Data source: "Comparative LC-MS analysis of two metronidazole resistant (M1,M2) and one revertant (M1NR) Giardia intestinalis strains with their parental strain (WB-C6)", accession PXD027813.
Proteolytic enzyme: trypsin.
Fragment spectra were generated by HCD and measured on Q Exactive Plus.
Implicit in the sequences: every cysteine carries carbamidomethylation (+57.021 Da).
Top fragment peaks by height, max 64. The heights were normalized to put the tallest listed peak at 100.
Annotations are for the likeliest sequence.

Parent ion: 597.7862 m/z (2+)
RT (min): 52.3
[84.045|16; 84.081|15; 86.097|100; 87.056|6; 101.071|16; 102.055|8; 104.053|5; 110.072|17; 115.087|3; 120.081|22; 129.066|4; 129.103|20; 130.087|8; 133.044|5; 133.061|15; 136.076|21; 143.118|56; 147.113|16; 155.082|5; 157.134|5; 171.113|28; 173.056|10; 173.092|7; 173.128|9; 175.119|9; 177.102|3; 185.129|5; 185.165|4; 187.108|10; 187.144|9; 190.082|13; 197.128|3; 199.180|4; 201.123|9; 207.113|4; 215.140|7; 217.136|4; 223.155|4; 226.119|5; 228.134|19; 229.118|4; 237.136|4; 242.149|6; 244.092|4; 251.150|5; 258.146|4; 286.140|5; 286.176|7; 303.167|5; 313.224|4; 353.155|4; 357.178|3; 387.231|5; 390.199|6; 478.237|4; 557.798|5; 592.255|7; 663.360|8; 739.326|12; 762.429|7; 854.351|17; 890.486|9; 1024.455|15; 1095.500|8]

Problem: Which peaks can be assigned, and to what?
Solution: imm L/I at 86.10 | a2 at 143.12 | b2 at 171.11 | imm F at 120.08 | y1-H2O at 129.10 | b3 at 228.13 | y7 at 854.35 | internal-AG-CO at 101.07 | imm E-H2O at 84.05 | y1 at 147.11 | y9 at 1024.46 | imm K-NH3 at 84.08 | y6 at 739.33 | internal-LD-CO at 201.12 | imm E at 102.06 | y1-NH3 at 130.09 | y10 at 1095.50 | y5 at 592.26 | imm N at 87.06 | y3 at 390.20 | internal-AGL at 242.15 | internal-GLD at 286.14 | y2-H2O at 258.15 | internal-AG at 129.07 | internal-NE at 244.09 | internal-LD at 229.12 | internal-AGLD at 357.18

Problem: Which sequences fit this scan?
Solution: VAGLDFSDNEK (prob. 0.99)

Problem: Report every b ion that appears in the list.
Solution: b2 and b3.

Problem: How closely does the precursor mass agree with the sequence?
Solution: Calculation gives m/z 597.7855, hence an error of +1.2 ppm.